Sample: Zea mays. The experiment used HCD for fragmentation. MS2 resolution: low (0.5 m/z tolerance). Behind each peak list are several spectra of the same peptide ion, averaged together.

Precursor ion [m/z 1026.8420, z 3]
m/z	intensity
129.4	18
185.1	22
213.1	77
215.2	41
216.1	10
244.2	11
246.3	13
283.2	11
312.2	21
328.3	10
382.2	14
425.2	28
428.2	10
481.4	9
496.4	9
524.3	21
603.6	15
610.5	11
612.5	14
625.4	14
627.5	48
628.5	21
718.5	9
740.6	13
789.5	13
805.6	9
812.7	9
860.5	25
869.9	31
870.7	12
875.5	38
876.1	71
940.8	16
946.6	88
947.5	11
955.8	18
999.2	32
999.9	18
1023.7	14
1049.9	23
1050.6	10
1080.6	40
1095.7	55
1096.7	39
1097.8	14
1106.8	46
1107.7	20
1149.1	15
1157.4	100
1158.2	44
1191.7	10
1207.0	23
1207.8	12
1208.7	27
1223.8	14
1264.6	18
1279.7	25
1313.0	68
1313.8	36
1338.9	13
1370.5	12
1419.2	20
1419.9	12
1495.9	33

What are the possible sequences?
ELPDPDVTNTSSQADAVDKPEEIPNAVVK (very high)

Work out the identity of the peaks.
{"a2": 215.2, "y2": 246.3, "a3": 312.2, "y3-NH3": 328.3, "a5": 524.3, "y6-NH3": 610.5, "y11 2+": 612.5, "y6": 627.5, "y6 iso1": 628.5, "y7": 740.6, "y15 2+ or b16-H2O 2+": 812.7, "y25 3+": 875.5, "y27 3+ or y18-H2O 2+": 946.6, "y18 2+": 955.8, "y19 2+": 999.2, "y20 2+": 1049.9, "y10": 1095.7, "y10 iso1": 1096.7, "y21 2+": 1106.8, "y22 2+": 1157.4, "y23 2+": 1207.0, "y11": 1223.8, "y24 2+": 1264.6, "y25 2+": 1313.0, "y12": 1338.9, "y26 2+": 1370.5, "y27 2+": 1419.2, "y13-H2O": 1419.9}

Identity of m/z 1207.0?
m/z 1207.0 = y23 2+; the last 23 residues (VTNTSSQADAVDKPEEIPNAVVK), charge 2+.

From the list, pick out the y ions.
y2, y6, y7, y10, y11, y12, y18, y19, y20, y21, y22, y23, y24, y25, y26 and y27.

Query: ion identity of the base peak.
The annotation at m/z 1157.4 is y22 2+, which stands for the last 22 residues (TNTSSQADAVDKPEEIPNAVVK), charge 2+.